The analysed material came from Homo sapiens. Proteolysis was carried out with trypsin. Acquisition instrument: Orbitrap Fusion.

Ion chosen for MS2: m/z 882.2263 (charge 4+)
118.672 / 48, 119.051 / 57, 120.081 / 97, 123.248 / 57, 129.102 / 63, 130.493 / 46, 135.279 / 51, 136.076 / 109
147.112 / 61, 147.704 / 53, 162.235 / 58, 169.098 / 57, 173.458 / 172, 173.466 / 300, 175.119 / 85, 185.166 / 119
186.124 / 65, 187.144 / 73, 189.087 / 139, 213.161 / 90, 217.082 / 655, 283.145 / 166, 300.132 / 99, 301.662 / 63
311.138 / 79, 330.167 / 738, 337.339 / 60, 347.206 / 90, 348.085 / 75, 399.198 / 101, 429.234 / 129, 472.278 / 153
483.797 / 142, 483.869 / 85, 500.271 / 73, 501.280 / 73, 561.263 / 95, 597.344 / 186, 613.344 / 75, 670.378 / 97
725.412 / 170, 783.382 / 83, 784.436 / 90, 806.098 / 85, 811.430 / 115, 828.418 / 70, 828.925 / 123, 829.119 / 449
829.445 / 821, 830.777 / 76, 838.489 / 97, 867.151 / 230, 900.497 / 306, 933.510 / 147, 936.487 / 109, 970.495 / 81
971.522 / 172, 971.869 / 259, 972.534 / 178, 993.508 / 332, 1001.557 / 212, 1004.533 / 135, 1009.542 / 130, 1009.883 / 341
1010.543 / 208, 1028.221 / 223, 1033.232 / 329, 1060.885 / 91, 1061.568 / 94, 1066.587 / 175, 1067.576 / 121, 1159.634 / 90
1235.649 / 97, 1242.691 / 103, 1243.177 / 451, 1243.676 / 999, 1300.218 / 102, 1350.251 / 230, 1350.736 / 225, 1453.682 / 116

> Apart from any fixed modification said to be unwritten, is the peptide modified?
No modifications to list.

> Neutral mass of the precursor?
Multiplying (m/z − 1.00728) by 4 gives a neutral mass of 3524.876 Da.

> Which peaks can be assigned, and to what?
136.076 immonium Y; 175.119 y1; 189.087 a2; 217.082 b2; 300.132 internal-ANN; 330.167 b3; 347.206 y3; 399.198 internal-VANN; 429.234 b4; 472.278 a5; 500.271 b5; 501.280 y8^2; 597.344 y5; 613.344 y10-17^2; 725.412 y6; 829.119 y21^3; 838.489 y7; 900.497 y23^3; 933.510 y24^3; 971.522 y25^3; 1001.557 y8; 1009.542 y26^3; 1009.883 y26^3 isotope; 1033.232 y27^3; 1242.691 y10; 1243.177 y21^2; 1243.676 y21^2 isotope; 1350.251 y23^2

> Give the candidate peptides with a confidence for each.
- SELVANNVTLPAGEQRKDVYVQLYLQHLTAR - firm

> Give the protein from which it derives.
Lamina-associated polypeptide 2, isoform alpha (TMPO, P42166), residues 18 to 48.

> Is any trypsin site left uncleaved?
After R16 and K17; 2 in total.

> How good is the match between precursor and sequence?
The m/z calculates to 882.2258, so the error is +0.6 ppm.

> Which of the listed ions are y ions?
y1, y3, y5, y6, y7, y8, y10, y21, y23, y24, y25, y26 and y27.